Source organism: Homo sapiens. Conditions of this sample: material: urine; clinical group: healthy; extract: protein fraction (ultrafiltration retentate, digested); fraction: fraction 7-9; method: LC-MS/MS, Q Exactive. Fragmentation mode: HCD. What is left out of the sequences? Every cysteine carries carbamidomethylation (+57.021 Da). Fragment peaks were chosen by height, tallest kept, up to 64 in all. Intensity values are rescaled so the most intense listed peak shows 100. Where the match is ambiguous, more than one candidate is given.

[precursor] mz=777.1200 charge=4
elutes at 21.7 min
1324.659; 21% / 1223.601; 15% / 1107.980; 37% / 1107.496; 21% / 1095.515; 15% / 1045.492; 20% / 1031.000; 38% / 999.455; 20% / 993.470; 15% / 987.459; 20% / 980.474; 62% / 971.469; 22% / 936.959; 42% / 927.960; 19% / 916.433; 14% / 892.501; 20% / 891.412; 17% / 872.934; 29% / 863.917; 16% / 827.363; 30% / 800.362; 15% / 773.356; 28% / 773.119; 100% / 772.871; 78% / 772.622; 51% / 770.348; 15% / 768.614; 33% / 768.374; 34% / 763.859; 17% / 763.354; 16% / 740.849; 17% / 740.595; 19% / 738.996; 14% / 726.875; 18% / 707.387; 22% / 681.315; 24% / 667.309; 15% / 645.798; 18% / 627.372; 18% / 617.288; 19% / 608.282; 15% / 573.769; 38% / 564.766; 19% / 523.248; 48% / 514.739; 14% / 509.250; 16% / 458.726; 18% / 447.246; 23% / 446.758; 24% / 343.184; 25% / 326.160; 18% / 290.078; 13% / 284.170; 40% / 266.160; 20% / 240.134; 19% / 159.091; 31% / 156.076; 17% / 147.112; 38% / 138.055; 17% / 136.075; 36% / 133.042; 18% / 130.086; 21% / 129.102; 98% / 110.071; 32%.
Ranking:
1. WRKGVCEETSGAYEKTDTDGKFLYHK: probable, 90%
Modifications: only the fixed ones; Calculated monoisotopic mass: 3104.4662 Da; Explained intensity: 78%; Bonds covered: 16 of 25; From protein: Protein AMBP (AMBP, P02760); Residues: 86-111; Taxon: Homo sapiens; Neutral mass: 3104.451 Da
What each peak is: 773.119 (prec-NH3++++ iso1) | 129.102 (y1-H2O+) | 772.871 (prec-NH3++++) | 980.474 (y17++) | 772.622 (prec-H2O++++) | 523.248 (b8++) | 936.959 (y16++) | 284.170 (y2+) | 147.112 (y1+) | 1031.000 (y18++) | 573.769 (b9++) | 136.075 (imm. Y) | 110.071 (imm. H) | 159.091 (imm. W) | 827.363 (b14++) | 872.934 (y14++) | 343.184 (b2+) | 446.758 (y7++) | 681.315 (b12++) | 707.387 (y5+) | 971.469 (y17-H2O++) | 130.086 (y1-NH3+) | 1324.659 (y11+) | 1107.496 (b19++) | 892.501 (y7+) | 1045.492 (b8+) | 266.160 (y2-H2O+) | 999.455 (b17++) | 927.960 (y16-H2O++) | 617.288 (b10++) | 564.766 (b9-H2O++) | 326.160 (b2-NH3+) | 726.875 (y12++) | 645.798 (b11++) | 458.726 (b7++) | 627.372 (b5+) | 133.042 (imm. C(cam)) | 891.412 (b15++) | 863.917 (y14-H2O++) | 1223.601 (y10+) | 1095.515 (y19++) | 608.282 (b10-H2O++) | 800.362 (b21+++) | 514.739 (b8-NH3++) | 916.433 (b7+) | 290.078 (internal-CE)